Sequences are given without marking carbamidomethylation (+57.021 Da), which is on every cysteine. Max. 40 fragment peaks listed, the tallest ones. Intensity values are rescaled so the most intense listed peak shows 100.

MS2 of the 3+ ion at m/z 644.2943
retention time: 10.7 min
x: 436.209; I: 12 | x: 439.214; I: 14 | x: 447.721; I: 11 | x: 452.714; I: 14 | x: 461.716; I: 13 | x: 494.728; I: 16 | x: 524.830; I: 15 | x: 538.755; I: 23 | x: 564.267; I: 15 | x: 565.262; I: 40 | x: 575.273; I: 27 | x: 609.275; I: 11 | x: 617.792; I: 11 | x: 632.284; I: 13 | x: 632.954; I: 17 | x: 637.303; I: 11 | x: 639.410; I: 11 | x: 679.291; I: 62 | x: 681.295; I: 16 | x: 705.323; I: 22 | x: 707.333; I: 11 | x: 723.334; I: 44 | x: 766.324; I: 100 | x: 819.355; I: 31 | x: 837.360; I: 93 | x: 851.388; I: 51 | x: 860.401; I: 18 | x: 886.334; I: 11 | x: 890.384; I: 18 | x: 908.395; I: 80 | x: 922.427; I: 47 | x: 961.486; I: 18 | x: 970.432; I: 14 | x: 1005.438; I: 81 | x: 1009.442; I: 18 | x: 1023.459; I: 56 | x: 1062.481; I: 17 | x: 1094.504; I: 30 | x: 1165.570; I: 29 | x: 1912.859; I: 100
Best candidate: SRAYSASQATAASN(+0.98)GASSSR, probability 99%
PTMs: deamidation on N14 | Theoretical neutral mass: 1929.8777 Da | Precursor error: -8.6 ppm | Matched intensity: 58% | Bond coverage: 10 of 19 | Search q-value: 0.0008 | From protein: Fibroin 2A (A0A8K1SRZ6) | Observed mass: 1929.861 Da
Annotation: 436.209 is y4, 564.267 is y6, 679.291 is y7, 766.324 is y8, 837.360 is y9, 908.395 is y10, 1009.442 is y11, 565.262 is b5, 723.334 is b7, 851.388 is b8, 922.427 is b9, 461.716 is b9^2, 1094.504 is b11, 819.355 is y9-18, 890.384 is y10-18, 705.323 is b7-18, 452.714 is b9-18^2, 538.755 is b11-18^2, 617.792 is b13-18^2

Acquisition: The proteins had been digested by trypsin. MS instrument: timsTOF Pro.